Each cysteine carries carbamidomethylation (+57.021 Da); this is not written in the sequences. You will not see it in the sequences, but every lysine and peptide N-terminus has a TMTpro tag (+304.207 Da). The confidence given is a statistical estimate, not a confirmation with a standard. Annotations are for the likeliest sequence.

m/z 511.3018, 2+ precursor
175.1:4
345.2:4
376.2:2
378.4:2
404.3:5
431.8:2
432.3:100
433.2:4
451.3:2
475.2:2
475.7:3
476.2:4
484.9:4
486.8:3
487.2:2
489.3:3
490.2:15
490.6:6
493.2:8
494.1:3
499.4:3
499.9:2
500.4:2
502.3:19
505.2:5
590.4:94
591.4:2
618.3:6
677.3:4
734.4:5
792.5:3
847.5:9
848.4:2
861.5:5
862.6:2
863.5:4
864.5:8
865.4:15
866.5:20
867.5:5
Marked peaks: 175.1: y1 | 345.2: y3 | 432.3: y4 | 618.3: y6 | 404.3: b1 | 590.4: b3 | 677.3: b4 | 734.4: b5 | 847.5: b6 | 376.2: a1 | 502.3: parent-H2O^2 | 433.2: y4 isotope | 591.4: b3 isotope | 848.4: b6 isotope
Shortlist:
* VADSGIR | near certain
Share of listed intensity explained: 66%
Bonds covered: 5 of 6
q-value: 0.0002
Residues whose order the peaks leave open: A2-D3

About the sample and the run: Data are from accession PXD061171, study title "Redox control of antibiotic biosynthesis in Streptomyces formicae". Origin (species): Streptomyces formicae. Recorded for this sample: material: whole-cell biomass; medium: SFM agar; time: 5 days growth. Enzyme used for proteolysis: trypsin. Mass spectrometer: Orbitrap Eclipse. Fragmentation method: CID. Fragment tolerance: 0.5 m/z.